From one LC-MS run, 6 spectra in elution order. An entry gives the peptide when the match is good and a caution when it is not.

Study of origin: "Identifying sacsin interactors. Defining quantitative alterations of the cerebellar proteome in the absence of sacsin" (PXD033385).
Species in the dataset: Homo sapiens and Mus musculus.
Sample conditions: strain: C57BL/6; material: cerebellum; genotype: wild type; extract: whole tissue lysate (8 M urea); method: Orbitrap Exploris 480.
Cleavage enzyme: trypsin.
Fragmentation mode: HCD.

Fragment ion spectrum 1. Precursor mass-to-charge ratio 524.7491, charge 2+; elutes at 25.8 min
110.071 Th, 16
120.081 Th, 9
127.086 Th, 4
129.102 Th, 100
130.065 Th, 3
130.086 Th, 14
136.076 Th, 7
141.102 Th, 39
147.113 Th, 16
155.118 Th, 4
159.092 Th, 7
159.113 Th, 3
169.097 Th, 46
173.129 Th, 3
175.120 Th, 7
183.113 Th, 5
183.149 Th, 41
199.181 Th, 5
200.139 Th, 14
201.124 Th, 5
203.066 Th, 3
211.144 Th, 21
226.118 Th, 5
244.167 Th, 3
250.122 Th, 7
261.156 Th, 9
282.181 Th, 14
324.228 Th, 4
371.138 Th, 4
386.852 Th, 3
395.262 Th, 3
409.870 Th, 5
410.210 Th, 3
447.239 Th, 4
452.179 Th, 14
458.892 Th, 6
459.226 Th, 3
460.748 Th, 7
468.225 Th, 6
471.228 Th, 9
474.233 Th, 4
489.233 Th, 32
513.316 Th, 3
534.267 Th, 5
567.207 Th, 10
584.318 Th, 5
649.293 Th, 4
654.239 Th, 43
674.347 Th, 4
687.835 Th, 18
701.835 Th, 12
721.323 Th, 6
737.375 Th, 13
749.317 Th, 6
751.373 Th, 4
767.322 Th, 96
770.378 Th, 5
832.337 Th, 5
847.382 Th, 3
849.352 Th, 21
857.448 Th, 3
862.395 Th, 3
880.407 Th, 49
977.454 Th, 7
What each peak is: 147.113 = y1; 250.122 = y2; 880.407 = y8; 977.454 = y9; 489.233 = y9^2; 169.097 = b2; 129.102 = y1-H2O; 130.086 = y1-NH3; 862.395 = y8-H2O; 141.102 = a2
Best candidate: APSSLIDDCK 0.35 / APEM[Oxidation]TNELK 0.15

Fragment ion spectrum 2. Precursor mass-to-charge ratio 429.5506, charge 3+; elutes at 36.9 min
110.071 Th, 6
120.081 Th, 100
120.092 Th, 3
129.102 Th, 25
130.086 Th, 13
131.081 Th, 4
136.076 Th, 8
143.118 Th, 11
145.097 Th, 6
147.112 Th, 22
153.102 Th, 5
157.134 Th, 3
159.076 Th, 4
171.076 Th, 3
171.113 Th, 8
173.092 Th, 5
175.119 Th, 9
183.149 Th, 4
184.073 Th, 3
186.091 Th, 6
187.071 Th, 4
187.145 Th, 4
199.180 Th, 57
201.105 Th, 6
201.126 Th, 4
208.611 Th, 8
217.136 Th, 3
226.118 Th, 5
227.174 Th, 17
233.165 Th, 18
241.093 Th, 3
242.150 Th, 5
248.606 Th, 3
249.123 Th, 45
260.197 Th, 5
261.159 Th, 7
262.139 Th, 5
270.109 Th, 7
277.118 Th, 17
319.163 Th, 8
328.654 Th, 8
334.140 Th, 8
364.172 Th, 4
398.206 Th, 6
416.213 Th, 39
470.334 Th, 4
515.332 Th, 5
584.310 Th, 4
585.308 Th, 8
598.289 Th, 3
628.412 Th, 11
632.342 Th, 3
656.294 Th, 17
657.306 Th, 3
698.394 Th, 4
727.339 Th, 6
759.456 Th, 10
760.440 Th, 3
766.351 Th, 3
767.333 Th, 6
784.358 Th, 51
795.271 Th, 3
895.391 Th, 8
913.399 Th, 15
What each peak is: 147.112 = y1; 262.139 = y2; 319.163 = y3; 416.213 = y4; 208.611 = y4^2; 656.294 = y7; 328.654 = y7^2; 727.339 = y8; 364.172 = y8^2; 784.358 = y9; 913.399 = y10; 227.174 = b2; 129.102 = y1-H2O; 130.086 = y1-NH3; 398.206 = y4-H2O; 766.351 = y9-H2O; 767.333 = y9-NH3; 895.391 = y10-H2O; 199.180 = a2; 159.076 = internal EG-CO; 184.073 = internal S[Dehydrated]N; 187.071 = internal EG; 233.165 = internal LF-CO; 241.093 = internal GS[Dehydrated]N; 249.123 = internal FE-CO; 261.159 = internal LF; 270.109 = internal PGD; 277.118 = internal FE; 334.140 = internal FEG; 120.081 = immonium F
Best candidate: LLFEGAGS[Dehydrated]NPGDK 0.85

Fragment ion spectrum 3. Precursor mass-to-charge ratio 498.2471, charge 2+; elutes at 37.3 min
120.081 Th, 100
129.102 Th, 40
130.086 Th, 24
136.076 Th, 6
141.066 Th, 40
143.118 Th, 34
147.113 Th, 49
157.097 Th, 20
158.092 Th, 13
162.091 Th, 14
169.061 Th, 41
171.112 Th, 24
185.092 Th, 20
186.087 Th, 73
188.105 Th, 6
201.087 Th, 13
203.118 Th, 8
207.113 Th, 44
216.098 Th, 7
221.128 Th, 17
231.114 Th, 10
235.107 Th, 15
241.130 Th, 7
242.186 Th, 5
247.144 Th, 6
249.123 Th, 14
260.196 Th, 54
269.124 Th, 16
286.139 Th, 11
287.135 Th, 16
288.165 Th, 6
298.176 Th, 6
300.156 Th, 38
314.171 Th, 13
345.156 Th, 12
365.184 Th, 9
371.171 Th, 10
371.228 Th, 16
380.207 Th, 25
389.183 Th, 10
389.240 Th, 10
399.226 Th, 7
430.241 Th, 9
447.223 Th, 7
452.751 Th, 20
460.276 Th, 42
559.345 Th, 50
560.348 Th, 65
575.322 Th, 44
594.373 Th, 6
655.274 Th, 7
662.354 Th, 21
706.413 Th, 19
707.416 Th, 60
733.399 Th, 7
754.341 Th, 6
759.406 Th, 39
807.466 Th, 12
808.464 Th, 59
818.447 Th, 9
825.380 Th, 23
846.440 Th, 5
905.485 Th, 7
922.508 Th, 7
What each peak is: 147.113 = y1; 655.274 = y5; 754.341 = y6; 825.380 = y7; 171.112 = b2; 129.102 = y1-H2O; 130.086 = y1-NH3; 143.118 = a2; 120.081 = immonium F
Best candidate: AVAVEEFCK 0.70

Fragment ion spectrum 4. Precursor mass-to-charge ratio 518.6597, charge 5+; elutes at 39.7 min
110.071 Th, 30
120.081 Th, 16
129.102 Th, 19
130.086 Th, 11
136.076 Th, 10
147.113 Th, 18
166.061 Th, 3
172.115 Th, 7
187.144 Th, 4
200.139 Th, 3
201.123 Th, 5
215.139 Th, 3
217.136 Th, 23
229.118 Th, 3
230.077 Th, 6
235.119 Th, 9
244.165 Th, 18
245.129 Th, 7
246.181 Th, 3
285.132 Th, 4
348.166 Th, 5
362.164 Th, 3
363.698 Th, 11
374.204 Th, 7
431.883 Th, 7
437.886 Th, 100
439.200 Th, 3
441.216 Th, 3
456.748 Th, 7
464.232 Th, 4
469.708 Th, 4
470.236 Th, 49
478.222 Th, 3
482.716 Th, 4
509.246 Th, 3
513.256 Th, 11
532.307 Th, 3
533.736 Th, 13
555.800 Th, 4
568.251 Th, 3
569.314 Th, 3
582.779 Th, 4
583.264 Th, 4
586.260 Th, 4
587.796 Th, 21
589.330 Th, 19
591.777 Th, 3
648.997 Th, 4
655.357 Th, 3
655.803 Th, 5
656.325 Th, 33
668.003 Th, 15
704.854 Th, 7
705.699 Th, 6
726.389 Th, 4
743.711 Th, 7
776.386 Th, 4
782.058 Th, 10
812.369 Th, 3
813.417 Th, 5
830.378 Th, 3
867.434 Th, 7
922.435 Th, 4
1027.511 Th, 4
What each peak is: 147.113 = y1; 374.204 = y6^2; 813.417 = y13^2; 648.997 = y15^3; 668.003 = y16^3; 705.699 = y17^3; 743.711 = y18^3; 782.058 = y19^3; 245.129 = b2; 129.102 = y1-H2O; 130.086 = y1-NH3; 867.434 = y7-NH3; 217.136 = a2; 110.071 = immonium H; 120.081 = immonium F; 136.076 = immonium Y
Best candidate: MLDNLGYRTGYTYRHPFVQEK with an M+1 precursor 0.90

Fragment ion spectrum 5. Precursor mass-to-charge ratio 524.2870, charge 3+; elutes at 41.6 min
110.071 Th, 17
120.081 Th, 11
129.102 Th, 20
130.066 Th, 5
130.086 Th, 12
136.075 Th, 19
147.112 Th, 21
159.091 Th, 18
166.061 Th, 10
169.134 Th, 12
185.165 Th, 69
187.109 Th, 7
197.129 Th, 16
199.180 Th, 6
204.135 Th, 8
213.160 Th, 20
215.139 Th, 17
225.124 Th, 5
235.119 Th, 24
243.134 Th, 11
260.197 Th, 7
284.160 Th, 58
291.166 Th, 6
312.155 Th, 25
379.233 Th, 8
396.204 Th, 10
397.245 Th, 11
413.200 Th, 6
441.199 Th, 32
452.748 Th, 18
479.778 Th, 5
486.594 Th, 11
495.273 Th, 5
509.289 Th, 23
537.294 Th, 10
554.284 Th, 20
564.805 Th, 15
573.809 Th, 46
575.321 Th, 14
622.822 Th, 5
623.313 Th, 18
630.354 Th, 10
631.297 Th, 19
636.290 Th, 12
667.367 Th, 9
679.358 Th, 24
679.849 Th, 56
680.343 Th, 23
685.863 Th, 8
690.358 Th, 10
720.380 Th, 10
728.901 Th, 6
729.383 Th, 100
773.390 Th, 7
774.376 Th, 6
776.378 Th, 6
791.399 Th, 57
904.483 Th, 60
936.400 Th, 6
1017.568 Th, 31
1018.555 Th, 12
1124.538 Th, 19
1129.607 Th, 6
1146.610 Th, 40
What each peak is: 147.112 = y1; 204.135 = y2; 291.166 = y3; 575.321 = y5; 690.358 = y6; 791.399 = y7; 396.204 = y7^2; 904.483 = y8; 452.748 = y8^2; 1017.568 = y9; 509.289 = y9^2; 1146.610 = y10; 573.809 = y10^2; 630.354 = y11^2; 729.383 = y13^2; 486.594 = y13^3; 312.155 = b3; 554.284 = b5; 667.367 = b6; 129.102 = y1-H2O; 130.086 = y1-NH3; 187.109 = y2-NH3; 773.390 = y7-H2O; 774.376 = y7-NH3; 564.805 = y10-H2O^2; 720.380 = y13-H2O^2; 284.160 = a3; 169.134 = internal T[Dehydrated]I-CO; 197.129 = internal T[Dehydrated]I; 215.139 = internal IT; 225.124 = internal IE-H2O; 243.134 = internal IE; 441.199 = internal DT[Dehydrated]IE
Best candidate: IDT[Dehydrated]IEIITDRQSGK 0.65 / ID[Dehydrated]TIEIITDRQSGK 0.25

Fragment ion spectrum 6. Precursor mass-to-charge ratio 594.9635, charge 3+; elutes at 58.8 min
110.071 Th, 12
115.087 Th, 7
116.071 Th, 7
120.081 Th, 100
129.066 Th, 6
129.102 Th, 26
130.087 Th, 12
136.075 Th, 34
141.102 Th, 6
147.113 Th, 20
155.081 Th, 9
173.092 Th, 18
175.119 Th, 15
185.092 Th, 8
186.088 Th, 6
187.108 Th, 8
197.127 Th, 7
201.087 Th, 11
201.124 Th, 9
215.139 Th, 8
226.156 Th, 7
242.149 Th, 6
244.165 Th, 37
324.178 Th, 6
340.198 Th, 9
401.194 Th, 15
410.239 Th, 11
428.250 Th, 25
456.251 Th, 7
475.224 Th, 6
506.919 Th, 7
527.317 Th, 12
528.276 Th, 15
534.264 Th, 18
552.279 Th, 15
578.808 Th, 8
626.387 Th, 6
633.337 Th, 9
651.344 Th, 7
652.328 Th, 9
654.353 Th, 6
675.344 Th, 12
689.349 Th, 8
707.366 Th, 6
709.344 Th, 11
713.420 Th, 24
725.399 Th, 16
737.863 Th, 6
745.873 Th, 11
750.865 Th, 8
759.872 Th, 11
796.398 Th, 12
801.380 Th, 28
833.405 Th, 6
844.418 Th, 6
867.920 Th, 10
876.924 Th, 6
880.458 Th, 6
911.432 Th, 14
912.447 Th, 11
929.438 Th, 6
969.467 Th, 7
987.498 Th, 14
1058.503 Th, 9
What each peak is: none
Best candidate: unknown